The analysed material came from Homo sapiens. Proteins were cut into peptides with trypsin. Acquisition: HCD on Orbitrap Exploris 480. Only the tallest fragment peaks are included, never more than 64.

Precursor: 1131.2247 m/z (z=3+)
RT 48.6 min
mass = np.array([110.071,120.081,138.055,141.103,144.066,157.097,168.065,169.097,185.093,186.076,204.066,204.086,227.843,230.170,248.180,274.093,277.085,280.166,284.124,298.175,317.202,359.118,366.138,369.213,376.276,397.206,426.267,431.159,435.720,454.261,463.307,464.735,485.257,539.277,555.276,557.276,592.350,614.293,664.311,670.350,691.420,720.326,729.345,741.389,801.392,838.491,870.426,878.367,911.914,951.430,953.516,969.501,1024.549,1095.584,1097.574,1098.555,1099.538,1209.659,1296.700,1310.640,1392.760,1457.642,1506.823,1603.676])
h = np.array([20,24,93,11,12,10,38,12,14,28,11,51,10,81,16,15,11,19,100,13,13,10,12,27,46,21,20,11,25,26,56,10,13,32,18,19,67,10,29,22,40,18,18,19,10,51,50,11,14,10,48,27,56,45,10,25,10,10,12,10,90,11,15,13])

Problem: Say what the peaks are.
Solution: 284.124 (int(PAD)) | 1392.760 (y11+) | 230.170 (whole tag) | 592.350 (y3+) | 1024.549 (y7+) | 463.307 (y2+) | 838.491 (y5+) | 870.426 (b6+) | 953.516 (y6+) | 376.276 (y1+) | 1095.584 (y8+) | 691.420 (y4+) | 664.311 (b10++) | 369.213 (int(PSLA)) | 969.501 (b7+) | 454.261 (b2+) | 435.720 (b6++) | 1098.555 (b8+) | 120.081 (imm F) | 670.350 (b4+) | 397.206 (int(PADL)) | 110.071 (imm H) | 426.267 (a2+) | 741.389 (b5+) | 557.276 (b3+) | 280.166 (int(LPS-H2O)) | 720.326 (b11-NH3++) | 555.276 (int(PSLAAD)) | 185.093 (int(PS)) | 317.202 (b1+) | 298.175 (int(LPS)) | 1603.676 (b12+) | 485.257 (b7++) | 169.097 (int(PA)) | 431.159 (int(M[Oxidation]PAD)) | 277.085 (int(EM[Oxidation])) | 141.103 (int(PA-CO)) | 157.097 (int(PS-CO)) | 359.118 (int(END))

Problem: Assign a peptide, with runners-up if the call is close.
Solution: [TMT6plex]-SHCIAEVENDEM[Oxidation]PADLPSLAADFVESK[TMT6plex], probability 0.95

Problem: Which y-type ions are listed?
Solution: y1, y2, y3, y4, y5, y6, y7, y8 and y11.

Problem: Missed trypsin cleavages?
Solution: None present.